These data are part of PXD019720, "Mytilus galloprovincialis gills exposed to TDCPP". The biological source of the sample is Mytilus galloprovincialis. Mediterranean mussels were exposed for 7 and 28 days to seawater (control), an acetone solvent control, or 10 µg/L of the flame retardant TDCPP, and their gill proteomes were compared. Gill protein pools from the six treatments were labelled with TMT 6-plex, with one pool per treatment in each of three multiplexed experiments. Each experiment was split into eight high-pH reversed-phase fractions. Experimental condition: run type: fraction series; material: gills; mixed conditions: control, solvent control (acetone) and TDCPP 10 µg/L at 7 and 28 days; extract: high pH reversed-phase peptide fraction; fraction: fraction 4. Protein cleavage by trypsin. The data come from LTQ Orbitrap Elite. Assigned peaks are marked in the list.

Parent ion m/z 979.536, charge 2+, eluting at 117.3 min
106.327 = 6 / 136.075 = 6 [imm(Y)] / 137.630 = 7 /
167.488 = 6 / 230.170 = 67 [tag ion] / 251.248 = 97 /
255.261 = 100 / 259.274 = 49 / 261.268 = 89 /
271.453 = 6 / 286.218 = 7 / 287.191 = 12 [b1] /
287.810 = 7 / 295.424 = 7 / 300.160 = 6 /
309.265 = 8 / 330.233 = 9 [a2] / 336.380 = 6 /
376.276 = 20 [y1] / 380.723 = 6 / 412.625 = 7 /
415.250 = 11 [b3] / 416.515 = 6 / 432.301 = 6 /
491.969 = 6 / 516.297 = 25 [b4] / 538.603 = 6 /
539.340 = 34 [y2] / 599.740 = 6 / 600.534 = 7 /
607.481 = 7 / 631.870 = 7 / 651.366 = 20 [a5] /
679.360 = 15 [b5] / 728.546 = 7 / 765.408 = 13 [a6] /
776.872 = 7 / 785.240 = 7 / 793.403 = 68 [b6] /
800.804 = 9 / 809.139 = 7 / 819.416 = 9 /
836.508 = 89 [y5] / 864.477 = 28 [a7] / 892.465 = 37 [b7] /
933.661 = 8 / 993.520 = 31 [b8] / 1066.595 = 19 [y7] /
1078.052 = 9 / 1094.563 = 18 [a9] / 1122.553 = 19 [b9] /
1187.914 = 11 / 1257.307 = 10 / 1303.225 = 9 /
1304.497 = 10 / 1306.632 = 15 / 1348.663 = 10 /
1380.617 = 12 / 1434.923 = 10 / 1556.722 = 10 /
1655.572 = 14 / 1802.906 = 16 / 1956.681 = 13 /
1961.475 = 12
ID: [TMT6plex]-GAGTYNVTEPSIYK[TMT6plex]
Conf.: 0.99
Formula: C83[13C]8H142N18[15N]2O27; Share of listed intensity explained: 44%; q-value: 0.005; Source protein: Outer dense fiber protein 3 (MGAL_10B080979, A0A8B6DGA0); Protein positions: 178-191; Organism: Mytilus galloprovincialis; Observed mass: 1957.057 Da; Order taken from the database: A2-G3, P10-I12